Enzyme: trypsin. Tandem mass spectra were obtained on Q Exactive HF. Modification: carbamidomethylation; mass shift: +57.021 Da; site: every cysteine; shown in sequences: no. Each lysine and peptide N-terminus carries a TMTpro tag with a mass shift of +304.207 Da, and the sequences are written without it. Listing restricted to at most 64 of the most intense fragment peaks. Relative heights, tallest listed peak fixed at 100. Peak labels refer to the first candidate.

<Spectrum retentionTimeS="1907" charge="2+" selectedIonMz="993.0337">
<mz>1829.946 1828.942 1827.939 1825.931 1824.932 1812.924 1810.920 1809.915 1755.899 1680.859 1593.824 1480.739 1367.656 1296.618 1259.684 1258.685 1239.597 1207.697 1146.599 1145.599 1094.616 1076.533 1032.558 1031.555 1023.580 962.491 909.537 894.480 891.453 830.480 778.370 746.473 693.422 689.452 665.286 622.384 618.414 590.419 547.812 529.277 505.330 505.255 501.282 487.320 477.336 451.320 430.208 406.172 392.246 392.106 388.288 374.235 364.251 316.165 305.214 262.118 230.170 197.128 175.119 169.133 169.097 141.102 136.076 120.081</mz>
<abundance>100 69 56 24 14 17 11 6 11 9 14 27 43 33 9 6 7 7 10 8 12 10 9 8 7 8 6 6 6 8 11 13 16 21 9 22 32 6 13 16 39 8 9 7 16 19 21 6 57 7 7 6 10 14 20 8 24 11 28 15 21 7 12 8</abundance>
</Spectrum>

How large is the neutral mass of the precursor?
That works out to 1984.053 Da: (m/z − 1.00728) × 2.

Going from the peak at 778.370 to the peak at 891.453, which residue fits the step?
The match is leucine or isoleucine (L/I): gap 113.083, residue mass 113.084.

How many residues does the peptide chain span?
15 residues.

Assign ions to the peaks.
136.08 (immonium Y), 175.12 (y1), 305.21 (intact tag), 364.25 (a1), 392.11 (CCA internal), 392.25 (b1), 406.17 (AGYN internal), 477.34 (a2), 487.32 (b2-H2O), 505.26 (y4), 505.33 (b2), 590.42 (a3), 618.41 (b3), 665.29 (y5), 689.45 (b4), 746.47 (b5), 778.37 (y6), 891.45 (y7), 909.54 (b6), 962.49 (y8), 1023.58 (b7), 1076.53 (y9), 1094.62 (b8), 1207.70 (b9), 1239.60 (y10), 1296.62 (y11), 1367.66 (y12), 1480.74 (y13), 1593.82 (y14)

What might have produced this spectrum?
SIIAGYNAILCCAVR
Confidence: 0.99
Next best: n/a

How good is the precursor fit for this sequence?
Referenced to the computed m/z of 993.0352, the error is -1.5 ppm.